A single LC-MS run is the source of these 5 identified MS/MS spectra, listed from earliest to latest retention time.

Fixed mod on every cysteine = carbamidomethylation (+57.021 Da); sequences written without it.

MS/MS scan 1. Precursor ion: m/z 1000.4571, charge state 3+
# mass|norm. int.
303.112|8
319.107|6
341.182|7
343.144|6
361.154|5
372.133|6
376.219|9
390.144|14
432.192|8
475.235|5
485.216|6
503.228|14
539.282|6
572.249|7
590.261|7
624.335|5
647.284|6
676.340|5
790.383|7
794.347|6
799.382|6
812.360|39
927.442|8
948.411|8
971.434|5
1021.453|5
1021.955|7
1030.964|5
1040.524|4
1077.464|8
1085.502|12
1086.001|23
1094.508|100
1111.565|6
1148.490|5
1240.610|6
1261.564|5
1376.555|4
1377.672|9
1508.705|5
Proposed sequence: [Acetyl]-RWQQGNVFSCSVMHEALHNHYTQK - good
Intensity explained: 50%
Precursor neutral mass: 2998.349 Da
What each peak is: y18++ = 1094.508, y18-NH3++ = 1086.001, y18-H2O++ = 1085.502, y3 = 376.219, y11 = 1377.672, y7 = 927.442, y6 = 790.383, y4 = 539.282, y9 = 1111.565, y10 = 1240.610, y16++ = 971.434, y5 = 676.340, y12 = 1508.705, y8 = 1040.524

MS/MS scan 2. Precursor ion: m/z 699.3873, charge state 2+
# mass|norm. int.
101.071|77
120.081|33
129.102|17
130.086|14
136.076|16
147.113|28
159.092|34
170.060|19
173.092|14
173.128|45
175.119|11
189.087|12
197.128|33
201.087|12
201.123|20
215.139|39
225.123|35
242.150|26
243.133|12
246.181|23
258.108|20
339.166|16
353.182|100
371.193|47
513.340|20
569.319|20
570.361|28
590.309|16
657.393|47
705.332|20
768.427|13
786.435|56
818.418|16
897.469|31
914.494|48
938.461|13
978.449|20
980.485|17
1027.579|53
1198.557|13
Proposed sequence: Q[Deamidated]LQLQESGPGLVK - firm
Intensity explained: 67%
Precursor neutral mass: 1396.760 Da
What each peak is: b3-H2O = 353.182, immonium Q = 101.071, y8 = 786.435, y10 = 1027.579, y9 = 914.494, y7 = 657.393, b3 = 371.193, a2 = 215.139, b2-H2O = 225.123, y9-NH3 = 897.469, y6 = 570.361, y1 = 147.113, internal-LQ = 242.150, y2 = 246.181, y11-H2O++ = 569.319, y5 = 513.340, internal-QE = 258.108, y1-H2O = 129.102, y1-NH3 = 130.086, y8-H2O = 768.427, b2 = 243.133

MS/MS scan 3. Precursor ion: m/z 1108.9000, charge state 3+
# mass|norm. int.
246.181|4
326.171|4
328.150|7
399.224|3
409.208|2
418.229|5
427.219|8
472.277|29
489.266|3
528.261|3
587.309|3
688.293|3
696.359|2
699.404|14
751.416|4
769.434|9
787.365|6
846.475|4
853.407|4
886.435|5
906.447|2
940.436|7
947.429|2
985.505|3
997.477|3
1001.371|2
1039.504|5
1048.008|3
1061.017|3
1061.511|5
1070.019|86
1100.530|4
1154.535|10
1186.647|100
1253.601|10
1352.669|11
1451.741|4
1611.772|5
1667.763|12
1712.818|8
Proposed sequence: KPKDTLM[Oxidation]ISRTPEVTCVVVDVSHEDPEVK - firm
Intensity explained: 53%
Precursor neutral mass: 3323.678 Da
What each peak is: y19++ = 1070.019, y4 = 472.277, y12 = 1352.669, y11 = 1253.601, y10 = 1154.535, internal-TPEV = 427.219, y15 = 1712.818, internal-TPE = 328.150, y8 = 940.436, y9 = 1039.504, y19-NH3++ = 1061.511, y14 = 1611.772, internal-PEV = 326.171, y2 = 246.181, y13 = 1451.741, y7 = 853.407, y19-H2O++ = 1061.017, y5 = 587.309, y16++ = 906.447

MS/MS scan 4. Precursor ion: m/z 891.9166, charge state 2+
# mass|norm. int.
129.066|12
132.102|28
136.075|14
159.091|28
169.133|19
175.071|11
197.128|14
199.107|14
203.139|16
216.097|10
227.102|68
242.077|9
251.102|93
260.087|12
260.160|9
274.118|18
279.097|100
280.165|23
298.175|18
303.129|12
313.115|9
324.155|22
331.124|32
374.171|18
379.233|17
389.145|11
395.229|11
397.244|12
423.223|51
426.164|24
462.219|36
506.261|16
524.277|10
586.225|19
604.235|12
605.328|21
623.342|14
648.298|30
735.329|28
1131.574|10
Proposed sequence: DYFPEPVTVSWN[Deamidated]SGAL - firm
Intensity explained: 85%
Precursor neutral mass: 1781.819 Da
What each peak is: b2 = 279.097, a2 = 251.102, internal-PE = 227.102, internal-PEPV = 423.223, y5 = 462.219, internal-N[Deamidated]SGA = 331.124, y6 = 648.298, y7 = 735.329, y1 = 132.102, immonium W = 159.091, b3 = 426.164, internal-PVT-H2O = 280.165, internal-PEP = 324.155, internal-PV-CO = 169.133, internal-FPE = 374.171, internal-SW = 274.118, internal-PVT = 298.175, y2 = 203.139, immonium Y = 136.075, internal-PV = 197.128, internal-PE-CO = 199.107, internal-PEPVTV = 623.342, internal-PVTV = 397.244, internal-GA = 129.066, internal-N[Deamidated]SG = 260.087, internal-SWN[Deamidated] = 389.145, y11 = 1131.574, internal-SGA = 216.097, y3 = 260.160, internal-N[Deamidated]SG-H2O = 242.077

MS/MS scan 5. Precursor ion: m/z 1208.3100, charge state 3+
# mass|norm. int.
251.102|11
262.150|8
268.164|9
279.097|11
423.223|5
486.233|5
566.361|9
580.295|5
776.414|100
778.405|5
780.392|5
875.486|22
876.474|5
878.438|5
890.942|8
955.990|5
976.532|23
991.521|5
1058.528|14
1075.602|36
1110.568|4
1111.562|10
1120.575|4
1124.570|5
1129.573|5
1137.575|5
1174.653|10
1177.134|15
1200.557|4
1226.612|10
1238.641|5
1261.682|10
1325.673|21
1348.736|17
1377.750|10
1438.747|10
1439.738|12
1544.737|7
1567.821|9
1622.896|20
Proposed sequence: SGALTSGVHTFPAVLQSSGLYSLSSVVTVPSSSLGTK with an M+1 precursor - good
Intensity explained: 64%
Precursor neutral mass: 3621.908 Da (M+1 peak)
What each peak is: y8 = 776.414, y11 = 1075.602, y10 = 976.532, y9 = 875.486, b14 = 1325.673, y14 = 1348.736, b11 = 1058.528, internal-YS = 251.102, b15 = 1438.747, b13 = 1226.612, y13 = 1261.682, y12 = 1174.653, internal-PAV = 268.164, b19-NH3++ = 890.942, b20++ = 955.990, b23++ = 1137.575

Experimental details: Organism(s): Homo sapiens. Sample details: material: serum antibodies; clinical group: pemphigus; extract: desmoglein affinity column unbound fraction; method: LC-MS/MS, Q Exactive Plus. Fragmentation mode: HCD.